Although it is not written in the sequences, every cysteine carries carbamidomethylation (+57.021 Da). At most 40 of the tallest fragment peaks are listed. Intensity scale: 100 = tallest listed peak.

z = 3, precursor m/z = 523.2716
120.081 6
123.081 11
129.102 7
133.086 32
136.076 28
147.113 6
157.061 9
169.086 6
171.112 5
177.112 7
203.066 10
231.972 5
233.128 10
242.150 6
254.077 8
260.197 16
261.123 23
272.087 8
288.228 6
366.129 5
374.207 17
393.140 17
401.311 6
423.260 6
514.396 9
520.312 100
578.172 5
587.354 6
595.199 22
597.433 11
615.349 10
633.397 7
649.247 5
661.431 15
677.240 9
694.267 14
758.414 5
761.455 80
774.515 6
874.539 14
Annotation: y1 +K (147.113); y2 +L (260.197); y3 +Y (423.260); y4 +P (520.312); y5 +L (633.397); y7 +GA (761.455); y8 +I (874.539); b2 +SD (203.066); b3 +Y (366.129); b5 +N(+0.98)N (595.199); b6 +V (694.267); y1-H2O (129.102); b5-NH3 (578.172); b6-NH3 (677.240); IG internal (171.112); PY-CO internal (233.128); IGA internal (242.150); PY internal (261.123); LPY internal (374.207); YN(+0.98)N internal (393.140); Imm-Y (136.076)
Proposed peptides:
1. SDYN(+0.98)NVIGALPYLK [0.65]
2. SDYNN(+0.98)VIGALPYLK [0.35]
Positional isomers that this scan does not fully resolve.
Measured neutral mass: 1566.793 Da

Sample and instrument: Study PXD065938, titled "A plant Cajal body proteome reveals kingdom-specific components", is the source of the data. This sample is of Nicotiana benthamiana origin. Sample conditions: material: leaf; extract: streptavidin-enriched biotinylated proteins; treatment: biotin labelling; method: Q Exactive HF, top7; pooled peak list. Digestion enzyme: trypsin. Fragments with a clear isotope pattern were recalculated as singly charged ions.